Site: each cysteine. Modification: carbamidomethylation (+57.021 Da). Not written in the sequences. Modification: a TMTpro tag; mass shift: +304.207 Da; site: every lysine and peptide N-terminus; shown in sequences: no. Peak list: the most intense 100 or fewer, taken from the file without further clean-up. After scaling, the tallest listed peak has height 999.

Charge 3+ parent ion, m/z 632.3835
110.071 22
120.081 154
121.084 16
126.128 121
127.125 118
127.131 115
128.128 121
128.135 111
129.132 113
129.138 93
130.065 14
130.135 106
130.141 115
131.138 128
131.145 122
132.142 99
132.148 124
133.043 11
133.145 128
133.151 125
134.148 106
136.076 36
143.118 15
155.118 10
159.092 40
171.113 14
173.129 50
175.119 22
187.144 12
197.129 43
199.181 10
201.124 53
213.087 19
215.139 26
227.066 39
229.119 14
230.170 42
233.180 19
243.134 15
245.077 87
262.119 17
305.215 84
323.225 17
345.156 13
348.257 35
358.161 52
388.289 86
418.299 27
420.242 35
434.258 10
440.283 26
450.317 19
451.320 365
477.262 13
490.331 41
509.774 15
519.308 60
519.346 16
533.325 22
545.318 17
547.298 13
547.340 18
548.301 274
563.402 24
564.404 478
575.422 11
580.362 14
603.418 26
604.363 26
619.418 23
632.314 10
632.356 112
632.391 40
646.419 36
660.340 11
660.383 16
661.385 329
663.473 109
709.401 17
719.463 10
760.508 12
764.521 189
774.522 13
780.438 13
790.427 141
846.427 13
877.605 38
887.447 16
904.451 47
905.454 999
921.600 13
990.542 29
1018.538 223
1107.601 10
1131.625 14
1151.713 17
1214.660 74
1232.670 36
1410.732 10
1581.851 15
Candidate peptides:
  DGAIEDIITVLK 99%
Theoretical neutral mass: 1894.1272 Da
Share of listed intensity explained: 80%
Peak annotations: 451.320 [y1]; 564.404 [y2]; 663.473 [y3]; 764.521 [y4]; 877.605 [y5]; 420.242 [b1]; 477.262 [b2]; 548.301 [b3]; 661.385 [b4]; 790.427 [b5]; 905.454 [b6]; 1018.538 [b7]; 1131.625 [b8]; 1232.670 [b9]; 887.447 [b6-18]; 1214.660 [b9-18]; 990.542 [a7]; 173.129 [internal-TV-28]; 187.144 [internal-IT-28]; 197.129 [internal-IT-18]; 201.124 [internal-TV]; 215.139 [internal-IT]; 227.066 [internal-ED-18]; 229.119 [internal-DI]; 243.134 [internal-IE]; 245.077 [internal-ED]; 358.161 [internal-IED]; 305.215 [whole tag]; 126.128 [reporter ion]; 127.125 [reporter ion]; 127.131 [reporter ion]; 128.128 [reporter ion]; 128.135 [reporter ion]; 129.132 [reporter ion]; 129.138 [reporter ion]; 130.135 [reporter ion]; 130.141 [reporter ion]; 131.138 [reporter ion]; 131.145 [reporter ion]; 132.142 [reporter ion]; 132.148 [reporter ion]; 133.145 [reporter ion]; 133.151 [reporter ion]; 134.148 [reporter ion]

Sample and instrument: The biological material was derived from Rattus norvegicus. Sample details: material: hippocampus; time: young adult (8 weeks old at start); tmt mix: ethanol gavage and water gavage rats; fraction: 3. Enzymatic digestion was performed using trypsin. The instrument used was Q Exactive HF.